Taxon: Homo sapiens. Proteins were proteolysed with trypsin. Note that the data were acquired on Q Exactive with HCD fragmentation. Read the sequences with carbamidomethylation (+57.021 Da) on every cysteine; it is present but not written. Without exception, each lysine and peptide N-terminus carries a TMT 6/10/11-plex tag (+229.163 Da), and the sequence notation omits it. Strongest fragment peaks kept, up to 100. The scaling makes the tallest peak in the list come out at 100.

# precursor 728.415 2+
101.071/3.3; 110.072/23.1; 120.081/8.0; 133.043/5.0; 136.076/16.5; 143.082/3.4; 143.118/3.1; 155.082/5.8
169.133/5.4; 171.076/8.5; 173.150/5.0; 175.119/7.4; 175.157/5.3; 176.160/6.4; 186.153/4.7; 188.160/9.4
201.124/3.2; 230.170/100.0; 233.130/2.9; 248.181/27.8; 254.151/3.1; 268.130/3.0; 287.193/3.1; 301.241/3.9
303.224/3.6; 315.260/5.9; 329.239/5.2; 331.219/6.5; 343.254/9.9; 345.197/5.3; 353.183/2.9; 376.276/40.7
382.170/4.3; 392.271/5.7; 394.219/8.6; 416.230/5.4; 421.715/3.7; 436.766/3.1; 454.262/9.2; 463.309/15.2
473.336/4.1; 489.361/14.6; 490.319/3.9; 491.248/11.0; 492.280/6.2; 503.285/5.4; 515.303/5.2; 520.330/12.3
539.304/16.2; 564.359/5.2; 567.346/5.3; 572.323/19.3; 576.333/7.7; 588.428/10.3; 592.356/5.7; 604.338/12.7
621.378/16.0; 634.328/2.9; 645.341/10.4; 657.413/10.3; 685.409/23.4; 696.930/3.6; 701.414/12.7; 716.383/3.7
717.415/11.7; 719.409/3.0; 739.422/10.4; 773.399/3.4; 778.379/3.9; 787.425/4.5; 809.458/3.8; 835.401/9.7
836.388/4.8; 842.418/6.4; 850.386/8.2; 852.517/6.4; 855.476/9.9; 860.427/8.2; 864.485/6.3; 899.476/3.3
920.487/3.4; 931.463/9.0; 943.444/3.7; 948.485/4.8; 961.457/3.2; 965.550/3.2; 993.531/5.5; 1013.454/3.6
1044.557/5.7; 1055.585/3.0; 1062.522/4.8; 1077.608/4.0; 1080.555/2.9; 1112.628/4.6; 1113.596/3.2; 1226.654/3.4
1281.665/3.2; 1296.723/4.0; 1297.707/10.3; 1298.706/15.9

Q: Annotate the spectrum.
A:
mz,ion
376.276,y1
463.309,y2
592.356,y3
739.422,y4
852.517,y5
331.219,b1
491.248,b2
604.338,b3
717.415,b4
864.485,b5
993.531,b6
1080.555,b7
303.224,a1
576.333,a3
719.409,precursor-18^2+
120.081,immonium F
133.043,immonium C(cam)
230.170,intact tag

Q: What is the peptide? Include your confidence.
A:
1. TCILFESK (almost certain)

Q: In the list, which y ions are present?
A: y1, y2, y3, y4 and y5.